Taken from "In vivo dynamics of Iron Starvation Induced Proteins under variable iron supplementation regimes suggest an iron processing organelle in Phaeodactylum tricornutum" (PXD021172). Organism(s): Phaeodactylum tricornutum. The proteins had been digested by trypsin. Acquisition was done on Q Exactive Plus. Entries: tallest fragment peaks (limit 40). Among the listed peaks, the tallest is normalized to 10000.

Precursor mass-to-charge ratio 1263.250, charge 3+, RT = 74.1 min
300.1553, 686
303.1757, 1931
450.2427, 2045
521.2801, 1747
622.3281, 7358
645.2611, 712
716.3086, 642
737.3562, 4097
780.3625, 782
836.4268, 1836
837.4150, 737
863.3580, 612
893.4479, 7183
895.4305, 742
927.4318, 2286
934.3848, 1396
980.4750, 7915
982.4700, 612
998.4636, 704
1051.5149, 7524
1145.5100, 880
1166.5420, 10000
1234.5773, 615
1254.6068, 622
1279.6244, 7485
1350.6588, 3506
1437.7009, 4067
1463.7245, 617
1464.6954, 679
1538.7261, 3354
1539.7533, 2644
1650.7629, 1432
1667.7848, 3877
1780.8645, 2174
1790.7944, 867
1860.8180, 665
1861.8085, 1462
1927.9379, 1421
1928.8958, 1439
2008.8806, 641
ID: AVETDEAM[Oxidation]AFSEQHNLAFIETSALDASGVDTAFQR
Reliability: firm
Modified residues: oxidation on M8
Chemical formula: C162H247N43O60S
Backbone bonds with an ion: 22 of 34
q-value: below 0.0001
From protein: Uncharacterized protein (PTTT1_LOCUS17325, A0A8J9X3R6)
Protein positions: 134-168
Precursor neutral mass: 3786.728 Da
Residues the ladder does not order: A1-E3, T4-E6, F10-A17, Q34-R35
Annotated peaks:
  300.1553 b3
  303.1757 y2
  450.2427 y3
  521.2801 y4
  622.3281 y5
  645.2611 b6
  716.3086 b7
  737.3562 y6
  836.4268 y7
  863.3580 b8
  893.4479 y8
  934.3848 b9
  980.4750 y9
  1051.5149 y10
  1166.5420 y11
  1279.6244 y12
  1350.6588 y13
  1437.7009 y14
  1538.7261 y15
  1650.7629 y16-17
  1667.7848 y16
  1780.8645 y17
  1860.8180 b17
  1861.8085 b17 M+1
  1927.9379 y18